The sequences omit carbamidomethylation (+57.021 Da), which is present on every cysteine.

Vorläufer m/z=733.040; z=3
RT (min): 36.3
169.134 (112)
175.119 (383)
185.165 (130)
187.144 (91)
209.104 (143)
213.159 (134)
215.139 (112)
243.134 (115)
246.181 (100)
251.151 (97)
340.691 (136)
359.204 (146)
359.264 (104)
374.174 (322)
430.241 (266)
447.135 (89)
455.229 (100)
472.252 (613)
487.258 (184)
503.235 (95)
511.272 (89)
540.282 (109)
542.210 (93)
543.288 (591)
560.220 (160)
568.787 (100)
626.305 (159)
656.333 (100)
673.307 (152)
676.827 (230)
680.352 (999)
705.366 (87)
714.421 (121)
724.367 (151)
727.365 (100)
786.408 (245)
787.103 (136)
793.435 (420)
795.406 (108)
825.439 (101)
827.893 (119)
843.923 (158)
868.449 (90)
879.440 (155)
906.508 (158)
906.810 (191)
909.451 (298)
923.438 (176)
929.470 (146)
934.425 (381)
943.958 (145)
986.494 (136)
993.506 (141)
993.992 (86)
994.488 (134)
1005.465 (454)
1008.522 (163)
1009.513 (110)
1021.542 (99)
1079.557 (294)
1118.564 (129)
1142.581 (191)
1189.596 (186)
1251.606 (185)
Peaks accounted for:
ion	m/z
y1 +R	175.12
y3 +PS	359.20
y4 +A	430.24
y6++ +HL	340.69
y7 +D	795.41
y8 +N	909.45
y8++	455.23
y9 +V	1008.52
y10 +A	1079.56
y10++	540.28
b6	656.33
b8 +YD	934.43
b9 +A	1005.47
b9++	503.24
b11 +IA	1189.60
b15++	827.89
parent-NH3+++	727.37
Candidate: RIEEAGYDAIAVNDHLAPSR
Match probability: 99%
Modifications: none; Molecular formula: C94H149N29O32; Share of listed intensity explained: 29%; Cleavages seen: 12 of 19; From protein: Luciferase-like domain-containing protein (FRAAL3964, Q0RIR0); Protein positions: 22-41; Protein's organism: Frankia alni; Precursor neutral mass: 2196.098 Da; Order not fixed by the main ion series: R1-G6, Y7-D8, P18-S19

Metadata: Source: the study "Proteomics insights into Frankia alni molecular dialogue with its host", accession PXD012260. This sample is of Frankia alni ACN14a origin. Recorded for this sample: strain: ACN14a. The protease here was trypsin. Analysis was carried out on Q Exactive.